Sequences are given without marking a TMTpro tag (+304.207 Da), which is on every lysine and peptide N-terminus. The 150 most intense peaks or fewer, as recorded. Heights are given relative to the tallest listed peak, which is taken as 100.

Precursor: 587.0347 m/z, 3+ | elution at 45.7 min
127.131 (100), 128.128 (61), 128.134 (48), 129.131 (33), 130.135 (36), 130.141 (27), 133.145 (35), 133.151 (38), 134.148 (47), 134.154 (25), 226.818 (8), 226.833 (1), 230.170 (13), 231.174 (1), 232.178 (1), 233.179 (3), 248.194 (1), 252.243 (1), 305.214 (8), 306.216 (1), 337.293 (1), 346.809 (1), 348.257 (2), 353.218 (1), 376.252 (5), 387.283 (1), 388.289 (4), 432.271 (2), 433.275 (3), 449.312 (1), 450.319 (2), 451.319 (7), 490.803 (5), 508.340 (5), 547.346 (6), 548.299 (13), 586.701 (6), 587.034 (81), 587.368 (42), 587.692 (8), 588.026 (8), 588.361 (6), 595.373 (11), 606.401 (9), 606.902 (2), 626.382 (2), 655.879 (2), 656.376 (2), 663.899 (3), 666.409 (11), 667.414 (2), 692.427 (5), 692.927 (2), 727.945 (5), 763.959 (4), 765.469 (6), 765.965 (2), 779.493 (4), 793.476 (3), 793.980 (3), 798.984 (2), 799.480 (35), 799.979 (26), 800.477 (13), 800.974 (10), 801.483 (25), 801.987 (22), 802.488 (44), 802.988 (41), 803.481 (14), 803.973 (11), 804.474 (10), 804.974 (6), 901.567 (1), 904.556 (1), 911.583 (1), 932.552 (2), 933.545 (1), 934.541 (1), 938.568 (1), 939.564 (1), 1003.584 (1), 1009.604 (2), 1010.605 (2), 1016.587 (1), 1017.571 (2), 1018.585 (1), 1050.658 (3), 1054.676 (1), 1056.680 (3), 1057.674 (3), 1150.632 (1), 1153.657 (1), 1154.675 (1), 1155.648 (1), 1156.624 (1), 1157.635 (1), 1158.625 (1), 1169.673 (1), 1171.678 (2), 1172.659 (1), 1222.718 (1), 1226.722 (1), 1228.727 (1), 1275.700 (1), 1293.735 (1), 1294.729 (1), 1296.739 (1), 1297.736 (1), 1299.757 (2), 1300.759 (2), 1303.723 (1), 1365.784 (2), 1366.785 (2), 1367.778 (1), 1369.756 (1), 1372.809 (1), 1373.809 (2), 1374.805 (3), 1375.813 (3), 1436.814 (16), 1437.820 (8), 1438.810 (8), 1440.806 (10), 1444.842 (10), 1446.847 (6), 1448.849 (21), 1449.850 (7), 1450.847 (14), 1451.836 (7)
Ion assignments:
mz,ion
451.319,y1
508.340,y2
595.373,y3
666.409,y4
779.493,y5
606.401,y6 2+
692.427,y8 2+
376.252,b1
433.275,b2
548.299,b3
490.803,b4 2+
547.346,b5 2+
626.382,b7 2+
348.257,a1
587.034,p 3+
305.214,whole tag
127.131,reporter ion
128.128,reporter ion
128.134,reporter ion
129.131,reporter ion
130.135,reporter ion
130.141,reporter ion
133.145,reporter ion
133.151,reporter ion
134.148,reporter ion
134.154,reporter ion
306.216,whole tag M+1
587.368,p 3+ M+1
606.902,y6 2+ M+1
667.414,y4 M+1
692.927,y8 2+ M+1
Proposed sequence: AGDKLASGK (99%)
Elemental formula: C59[13C]21H138N14[15N]6O22
Calculated monoisotopic mass: 1758.0821 Da
From protein: HD-GYP hydrolase domain containing protein (Bd2325, Q6MKR0)
Location: 56-64
Organism: Bdellovibrio bacteriovorus

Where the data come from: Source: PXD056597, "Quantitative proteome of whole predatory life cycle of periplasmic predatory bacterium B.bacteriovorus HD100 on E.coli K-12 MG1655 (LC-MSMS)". organism=Bdellovibrio bacteriovorus HD100. The sample: strain: HD100 and K-12 MG1655; material: cell pellet; genotype: wild type; medium: Ca/HEPES buffer. The proteins had been digested by trypsin. The data come from Orbitrap Fusion Lumos.